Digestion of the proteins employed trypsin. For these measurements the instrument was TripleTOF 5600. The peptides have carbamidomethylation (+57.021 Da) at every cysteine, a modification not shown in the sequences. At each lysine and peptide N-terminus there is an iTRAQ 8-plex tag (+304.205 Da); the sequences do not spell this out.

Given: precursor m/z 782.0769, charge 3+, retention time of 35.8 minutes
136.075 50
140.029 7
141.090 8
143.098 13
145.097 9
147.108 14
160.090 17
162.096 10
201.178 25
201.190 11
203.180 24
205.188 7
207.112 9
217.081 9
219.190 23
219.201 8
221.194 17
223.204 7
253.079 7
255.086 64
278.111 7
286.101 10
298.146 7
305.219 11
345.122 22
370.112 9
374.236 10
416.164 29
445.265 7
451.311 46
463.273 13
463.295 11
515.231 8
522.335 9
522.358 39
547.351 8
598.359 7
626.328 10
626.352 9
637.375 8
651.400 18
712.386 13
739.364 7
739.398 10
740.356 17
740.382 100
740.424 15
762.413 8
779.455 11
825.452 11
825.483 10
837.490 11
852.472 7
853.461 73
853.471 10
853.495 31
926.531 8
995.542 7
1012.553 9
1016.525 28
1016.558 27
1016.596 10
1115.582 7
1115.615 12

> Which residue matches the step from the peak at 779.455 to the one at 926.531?
Gap: 147.076 | Match: phenylalanine (F) | Residue mass: 147.068

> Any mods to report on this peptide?
No reportable modification.

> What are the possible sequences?
SAYNIYVSESFQEAK
Confidence in the match: almost certain
Alternative assignments: -

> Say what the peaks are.
740.382 = b4 | 136.075 = Imm-Y | 451.311 = y1 | 522.358 = y2 | 1016.525 = b6 | 651.400 = y3 | 463.273 = b2 | 1115.615 = b7 | 779.455 = y4 | 853.471 = b5 | 626.352 = b3 | 926.531 = y5 | 995.542 = y6-H2O | 598.359 = a3 | 445.265 = b2-H2O

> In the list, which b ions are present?
b2, b3, b4, b5, b6 and b7.

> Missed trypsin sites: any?
No missed sites.

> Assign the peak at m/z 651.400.
Peak at m/z 651.400, assigned y3: the last 3 residues (EAK), charge 1+.